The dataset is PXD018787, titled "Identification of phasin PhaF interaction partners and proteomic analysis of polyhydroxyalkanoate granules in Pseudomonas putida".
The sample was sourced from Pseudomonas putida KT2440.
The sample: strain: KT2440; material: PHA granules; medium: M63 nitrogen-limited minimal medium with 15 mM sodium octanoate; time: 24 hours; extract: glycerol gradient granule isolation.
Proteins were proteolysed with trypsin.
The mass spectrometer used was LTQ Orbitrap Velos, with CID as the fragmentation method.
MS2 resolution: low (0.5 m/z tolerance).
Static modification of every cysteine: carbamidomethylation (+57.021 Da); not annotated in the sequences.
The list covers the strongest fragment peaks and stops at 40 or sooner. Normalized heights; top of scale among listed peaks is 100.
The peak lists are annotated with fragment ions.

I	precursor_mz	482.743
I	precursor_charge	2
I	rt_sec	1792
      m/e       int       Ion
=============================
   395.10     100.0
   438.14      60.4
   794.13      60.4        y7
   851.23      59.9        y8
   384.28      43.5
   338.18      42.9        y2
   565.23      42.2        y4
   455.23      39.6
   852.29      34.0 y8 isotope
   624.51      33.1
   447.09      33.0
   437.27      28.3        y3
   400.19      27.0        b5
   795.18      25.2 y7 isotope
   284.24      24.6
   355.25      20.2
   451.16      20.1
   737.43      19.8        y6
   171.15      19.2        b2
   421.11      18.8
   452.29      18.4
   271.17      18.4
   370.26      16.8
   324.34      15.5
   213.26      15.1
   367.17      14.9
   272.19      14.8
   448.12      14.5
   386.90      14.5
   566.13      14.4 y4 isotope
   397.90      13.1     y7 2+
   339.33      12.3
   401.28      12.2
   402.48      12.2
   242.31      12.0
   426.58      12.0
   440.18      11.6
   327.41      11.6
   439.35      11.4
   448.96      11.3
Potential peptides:
  LGGGDQVYR (prob. 99%)
Modifications: none
Formula: C41H65N13O14
Theoretical neutral mass: 963.4774 Da
Matched intensity: 38%
Bond coverage: 6 of 8
Order not shown by the fragments: G4-D5, Y8-R9